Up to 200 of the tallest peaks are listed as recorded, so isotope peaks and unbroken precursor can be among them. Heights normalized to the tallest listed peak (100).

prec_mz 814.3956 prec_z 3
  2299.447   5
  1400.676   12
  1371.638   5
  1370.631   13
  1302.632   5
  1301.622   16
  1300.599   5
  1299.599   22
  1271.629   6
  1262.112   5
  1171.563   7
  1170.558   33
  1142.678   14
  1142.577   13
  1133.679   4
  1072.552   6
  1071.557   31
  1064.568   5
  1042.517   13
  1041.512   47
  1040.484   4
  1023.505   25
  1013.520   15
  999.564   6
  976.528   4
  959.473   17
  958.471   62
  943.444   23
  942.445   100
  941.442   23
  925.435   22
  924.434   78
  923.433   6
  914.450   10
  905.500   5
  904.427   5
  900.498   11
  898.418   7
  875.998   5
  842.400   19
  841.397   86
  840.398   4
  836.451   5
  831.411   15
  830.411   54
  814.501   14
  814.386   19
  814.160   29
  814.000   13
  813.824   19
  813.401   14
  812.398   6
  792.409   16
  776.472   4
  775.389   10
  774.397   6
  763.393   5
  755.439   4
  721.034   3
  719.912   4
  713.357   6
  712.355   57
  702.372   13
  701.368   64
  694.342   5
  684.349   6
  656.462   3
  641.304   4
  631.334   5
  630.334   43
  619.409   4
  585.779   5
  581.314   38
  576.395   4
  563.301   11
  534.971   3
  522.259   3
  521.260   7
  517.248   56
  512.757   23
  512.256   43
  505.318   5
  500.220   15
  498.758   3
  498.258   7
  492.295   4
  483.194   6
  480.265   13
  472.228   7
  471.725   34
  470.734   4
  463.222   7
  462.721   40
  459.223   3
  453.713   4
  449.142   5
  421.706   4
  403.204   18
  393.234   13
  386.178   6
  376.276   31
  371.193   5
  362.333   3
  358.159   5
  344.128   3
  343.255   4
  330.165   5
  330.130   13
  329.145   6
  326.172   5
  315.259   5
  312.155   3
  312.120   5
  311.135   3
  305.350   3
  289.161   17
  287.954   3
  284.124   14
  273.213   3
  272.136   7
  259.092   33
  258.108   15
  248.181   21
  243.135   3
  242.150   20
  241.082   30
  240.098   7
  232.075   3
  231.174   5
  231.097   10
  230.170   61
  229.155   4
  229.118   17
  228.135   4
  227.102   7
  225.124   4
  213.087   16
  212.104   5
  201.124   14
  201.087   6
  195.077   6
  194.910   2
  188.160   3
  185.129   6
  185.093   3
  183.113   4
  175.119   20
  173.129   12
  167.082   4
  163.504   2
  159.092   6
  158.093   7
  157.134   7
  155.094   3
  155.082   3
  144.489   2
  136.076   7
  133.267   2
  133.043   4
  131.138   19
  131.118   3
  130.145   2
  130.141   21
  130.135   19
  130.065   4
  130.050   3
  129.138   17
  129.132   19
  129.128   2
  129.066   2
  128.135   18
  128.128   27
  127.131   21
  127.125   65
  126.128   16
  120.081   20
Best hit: (tmt)-YSTMETVEEALQEAINNNR
Posterior probability: 99%
Elemental formula: C99[13C]4H166N27[15N]O38S
Theoretical neutral mass: 2440.1743 Da
Intensity explained: 72%
Backbone bonds with an ion: 18 of 18
From protein: E3 ISG15--protein ligase HERC5 (HERC5, Q9UII4)
Fragment annotation: 942.445 b6, 841.397 b5, 924.434 b6-18, 127.125 reporter ion, 701.368 y6, 958.471 y8, 230.170 cleaved tag, 712.355 b4, 517.248 y4, 830.411 y7, 1041.512 b7, 630.334 y5, 581.314 b3, 1170.558 b8, 259.092 internal EE, 1071.557 y9, 241.082 internal EE-18, 128.128 reporter ion, 1023.505 b7-18, 941.442 y8-17, 943.444 b6+i, 925.435 b6-18+i, 1299.599 b9, 127.131 reporter ion, 130.141 reporter ion, 175.119 y1, 242.150 internal LQ, 129.132 reporter ion, 130.135 reporter ion, 842.400 b5+i, 131.138 reporter ion, 403.204 y3, 128.135 reporter ion, 129.138 reporter ion, 229.118 internal VE, 959.473 y8+i, 289.161 y2, 213.087 internal ET-18, 126.128 reporter ion, 1013.520 a7, 831.411 y7+i, 500.220 y4-17, 258.108 internal QE, 201.124 internal TV, 813.401 a5, 480.265 b2, 393.234 b1, 1370.631 b10, 702.372 y6+i, 1042.517 b7+i, 330.130 internal EEA, 173.129 internal TV-28, 1400.676 y12, 563.301 b3-18, 914.450 a6, 231.097 internal ET, 240.098 internal QE-18, 1171.563 b8+i, 272.136 y2-17, 136.076 immonium Y, 157.134 internal AL-28, 158.093 y1-17, 812.398 y7-18, 329.145 internal QEA, 713.357 b4+i, 386.178 y3-17, 1271.629 y11, 1072.552 y9+i, 201.087 internal EA, 684.349 y6-17, 185.129 internal AL, 1300.599 b9+i, 330.165 internal ETV, 694.342 b4-18, 1371.638 b10+i, 371.193 internal LQE, 312.120 internal EEA-18, 358.159 internal VEE, 631.334 y5+i, 231.174 cleaved tag+i, 183.113 internal TV-18, 228.135 internal IN, 470.734 y8-18^2, 311.135 internal QEA-18, 312.155 internal ETV-18, 129.128 reporter ion, 130.145 reporter ion

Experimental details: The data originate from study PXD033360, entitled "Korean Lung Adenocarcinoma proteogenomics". Taxonomy: Homo sapiens. Sample conditions: material: lung tissue; clinical group: never-smoker lung adenocarcinoma without EGFR or ALK alteration; extract: tryptic peptides, high-pH reversed-phase fraction, global proteome; fraction: 8. The enzyme used for digestion was trypsin. Acquired on Q Exactive with HCD.